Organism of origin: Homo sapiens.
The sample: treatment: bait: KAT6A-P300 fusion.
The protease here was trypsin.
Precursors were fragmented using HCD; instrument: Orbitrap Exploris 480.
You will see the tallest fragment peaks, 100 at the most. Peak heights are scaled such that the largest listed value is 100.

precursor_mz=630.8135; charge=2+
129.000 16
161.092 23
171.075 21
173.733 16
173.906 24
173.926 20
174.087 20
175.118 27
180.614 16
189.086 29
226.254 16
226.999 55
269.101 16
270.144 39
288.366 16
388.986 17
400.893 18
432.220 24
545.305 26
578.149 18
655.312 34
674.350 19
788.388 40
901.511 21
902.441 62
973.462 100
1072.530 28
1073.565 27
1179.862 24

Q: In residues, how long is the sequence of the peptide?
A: Its length is 11 residues.

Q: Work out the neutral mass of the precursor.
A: 1259.612 Da; that is (m/z − 1.00728) times 2.

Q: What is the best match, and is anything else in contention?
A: TSVANNEIQER - confident, 99%

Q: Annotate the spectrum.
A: 161.092 -> a2; 171.075 -> b2-H2O; 175.118 -> y1; 189.086 -> b2; 270.144 -> b3-H2O; 432.220 -> y3; 545.305 -> y4; 674.350 -> y5; 788.388 -> y6; 902.441 -> y7; 973.462 -> y8; 1072.530 -> y9

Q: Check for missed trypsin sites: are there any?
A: Count: 0.